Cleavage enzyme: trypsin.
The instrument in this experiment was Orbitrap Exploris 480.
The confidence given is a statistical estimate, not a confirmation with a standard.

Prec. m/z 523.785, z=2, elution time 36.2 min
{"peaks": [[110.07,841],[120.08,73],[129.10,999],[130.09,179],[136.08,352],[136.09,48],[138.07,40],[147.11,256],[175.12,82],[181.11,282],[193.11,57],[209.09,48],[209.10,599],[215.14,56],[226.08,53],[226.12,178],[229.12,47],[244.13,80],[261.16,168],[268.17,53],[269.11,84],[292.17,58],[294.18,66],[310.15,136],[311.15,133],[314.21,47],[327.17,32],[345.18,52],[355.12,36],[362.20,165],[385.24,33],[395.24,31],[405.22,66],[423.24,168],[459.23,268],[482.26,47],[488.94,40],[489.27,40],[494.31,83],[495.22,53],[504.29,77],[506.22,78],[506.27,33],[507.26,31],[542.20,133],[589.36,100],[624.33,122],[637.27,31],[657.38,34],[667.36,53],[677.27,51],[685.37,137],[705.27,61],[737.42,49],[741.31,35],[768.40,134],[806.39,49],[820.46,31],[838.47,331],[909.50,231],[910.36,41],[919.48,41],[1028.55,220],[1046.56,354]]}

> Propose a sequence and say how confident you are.
HATIVYTNK
Conf.: firm, 99%
Runners-up: none found

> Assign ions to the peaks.
* 129.10 = y1-H2O+
* 110.07 = imm H
* 209.10 = b2+
* 1046.56 = prec+
* 136.08 = imm Y
* 838.47 = y7+
* 181.11 = a2+
* 147.11 = y1+
* 909.50 = y8+
* 130.09 = y1-NH3+
* 423.24 = b4+
* 261.16 = y2+
* 362.20 = y3+
* 685.37 = b6+
* 310.15 = b3+
* 768.40 = b7-H2O+
* 624.33 = y5+
* 244.13 = y2-NH3+
* 504.29 = b5-H2O+
* 405.22 = b4-H2O+
* 215.14 = int. TI
* 667.36 = b6-H2O+
* 345.18 = y3-NH3+
* 737.42 = y6+
* 314.21 = int. TIV
* 657.38 = a6+
* 385.24 = int. ATIV
* 395.24 = a4+
* 507.26 = y4-H2O+
* 820.46 = y7-H2O+

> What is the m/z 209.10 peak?
m/z 209.10 is identified as b2+, representing the first 2 residues (HA), charge 1+.